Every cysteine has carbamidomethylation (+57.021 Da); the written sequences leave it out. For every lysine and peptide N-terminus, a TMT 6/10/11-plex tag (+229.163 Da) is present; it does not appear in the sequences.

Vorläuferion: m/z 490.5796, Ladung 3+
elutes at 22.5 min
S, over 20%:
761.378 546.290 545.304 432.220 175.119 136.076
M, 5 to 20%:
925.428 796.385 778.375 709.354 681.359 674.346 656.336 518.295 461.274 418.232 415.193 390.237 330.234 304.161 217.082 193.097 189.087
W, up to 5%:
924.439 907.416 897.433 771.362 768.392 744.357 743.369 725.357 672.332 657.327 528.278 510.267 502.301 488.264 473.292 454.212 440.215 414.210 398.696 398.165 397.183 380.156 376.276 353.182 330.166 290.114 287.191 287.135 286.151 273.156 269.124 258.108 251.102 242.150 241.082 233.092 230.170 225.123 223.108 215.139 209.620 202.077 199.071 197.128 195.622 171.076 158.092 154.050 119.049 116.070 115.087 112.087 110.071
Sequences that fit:
* GMAGYSELQER | 0.99
Modifications: only the fixed ones
Formula: C59[13C]4H101N16[15N]O21S
Monoisotopic mass: 1468.7183 Da
Intensity explained: 88%
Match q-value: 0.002
Order not shown by the fragments: A3-G4
Fragment assignments:
immonium R-NH3: 112.087
immonium Y: 136.076
y(1)-NH3: 158.092
y(1): 175.119
int(SE-CO): 189.087
int(SE-H2O): 199.071
int(SE): 217.082
int(YS-CO): 223.108
cleaved tag: 230.170
int(YS-H2O): 233.092
int(LQ): 242.150
int(YS): 251.102
int(QE): 258.108
y(4) 2+: 273.156
y(2)-H2O: 286.151
y(2)-NH3: 287.135
b(1): 287.191
y(2): 304.161
int(SEL): 330.166
a(2): 390.237
y(3)-H2O: 414.210
y(3)-NH3: 415.193
b(2): 418.232
y(3): 432.220
y(7)-NH3 2+: 454.212
a(3): 461.274
a(4): 518.295
b(4)-H2O: 528.278
y(4): 545.304
b(4): 546.290
y(5)-H2O: 656.336
y(5): 674.346
a(5): 681.359
b(5): 709.354
y(6)-H2O: 743.369
y(6)-NH3: 744.357
y(6): 761.378
a(6): 768.392
b(6)-H2O: 778.375
b(6): 796.385
a(7): 897.433
b(7)-H2O: 907.416
y(7): 924.439
b(7): 925.428

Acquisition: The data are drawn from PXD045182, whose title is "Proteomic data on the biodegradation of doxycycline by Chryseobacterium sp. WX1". Species sampled: Chryseobacterium sp. P567. Sample conditions: strain: WX1; material: cells; time: 24 h; medium: doxycycline degradation medium. Digestion: trypsin. Mass spectrometer Orbitrap Exploris 480, fragmentation HCD.